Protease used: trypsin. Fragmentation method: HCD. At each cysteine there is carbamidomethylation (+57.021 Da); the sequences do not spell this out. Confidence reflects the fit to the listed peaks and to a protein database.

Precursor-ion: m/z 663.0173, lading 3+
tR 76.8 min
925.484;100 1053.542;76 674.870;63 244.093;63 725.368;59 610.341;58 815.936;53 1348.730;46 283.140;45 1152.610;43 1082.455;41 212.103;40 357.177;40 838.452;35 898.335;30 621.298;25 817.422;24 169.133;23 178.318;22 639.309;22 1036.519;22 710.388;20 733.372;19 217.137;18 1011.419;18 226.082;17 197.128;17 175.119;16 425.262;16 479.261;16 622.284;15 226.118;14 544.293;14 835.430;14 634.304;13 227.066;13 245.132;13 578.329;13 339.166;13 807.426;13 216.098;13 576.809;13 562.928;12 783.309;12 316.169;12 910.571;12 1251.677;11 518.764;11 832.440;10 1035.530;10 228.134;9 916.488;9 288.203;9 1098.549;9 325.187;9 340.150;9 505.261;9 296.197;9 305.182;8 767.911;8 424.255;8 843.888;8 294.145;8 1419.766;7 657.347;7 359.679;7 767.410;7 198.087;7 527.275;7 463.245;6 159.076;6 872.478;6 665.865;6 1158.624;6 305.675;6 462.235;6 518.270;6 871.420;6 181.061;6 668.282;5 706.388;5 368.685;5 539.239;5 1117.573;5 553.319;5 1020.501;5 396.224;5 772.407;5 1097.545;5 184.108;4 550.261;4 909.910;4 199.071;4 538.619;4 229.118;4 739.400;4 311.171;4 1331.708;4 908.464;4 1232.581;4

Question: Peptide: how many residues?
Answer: The peptide has 18 residues.

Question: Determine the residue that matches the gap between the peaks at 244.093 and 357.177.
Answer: A difference of 113.084 is observed; it matches leucine or isoleucine (L/I), residue mass 113.084.

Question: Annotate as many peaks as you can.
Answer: 175.119 [y1 +R]; 288.203 [y2 +I]; 425.262 [y3 +H]; 553.319 [y4 +Q]; 610.341 [y5 +G]; 305.675 [y5²⁺]; 725.368 [y6 +D]; 838.452 [y7 +L]; 925.484 [y8 +S]; 463.245 [y8²⁺]; 1053.542 [y9 +Q]; 527.275 [y9²⁺]; 1152.610 [y10 +V]; 576.809 [y10²⁺]; 1251.677 [y11 +V]; 1348.730 [y12 +P]; 674.870 [y12²⁺]; 1419.766 [y13 +A]; 710.388 [y13²⁺]; 767.410 [y14²⁺ +N]; 815.936 [y15²⁺ +P]; 544.293 [y15³⁺]; 872.478 [y16²⁺ +L]; 244.093 [b2 +QD]; 357.177 [b3 +L]; 639.309 [b6 +PNA]; 835.430 [b8 +PV]; 908.464 [y8-NH3]; 1035.530 [y9-H2O]; 1036.519 [y9-NH3]; 518.270 [y9-H2O²⁺]; 518.764 [y9-NH3²⁺]; 1331.708 [y12-NH3]; 665.865 [y12-H2O²⁺]; 807.426 [y15-NH3²⁺]; 226.082 [b2-H2O]; 227.066 [b2-NH3]; 339.166 [b3-H2O]; 340.150 [b3-NH3]; 550.261 [b5-H2O]; 621.298 [b6-H2O]; 622.284 [b6-NH3]; 817.422 [b8-H2O]; 916.488 [b9-H2O]; 216.098 [a2]; 657.347 [parent-NH3³⁺]; 169.133 [PV-CO internal]; 184.108 [PN-CO internal]; 197.128 [PV internal]; 212.103 [PN internal]; 228.134 [VQ internal]; 229.118 [DL internal]; 283.140 [PNA internal]; 296.197 [PVV internal]; 396.224 [LPNA internal]; 424.255 [PVVQ internal]; 479.261 [PNAPV internal]; 578.329 [PNAPVV internal]; 767.911 [y14²⁺ iso1]

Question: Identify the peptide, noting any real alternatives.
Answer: QDLPNAPVVQSLDGQHIR, 99%
Looks chimeric with: PQVTFLPHAEHCPDGMVVEAETGK (4+, m/z 663.07): 226.118 [b2]; 305.182 [y3]; 325.187 [b3]; 505.261 [y5]; 634.304 [y6]; 733.372 [y7]; 832.440 [y8]; 1020.501 [y10]; 1232.581 [y12]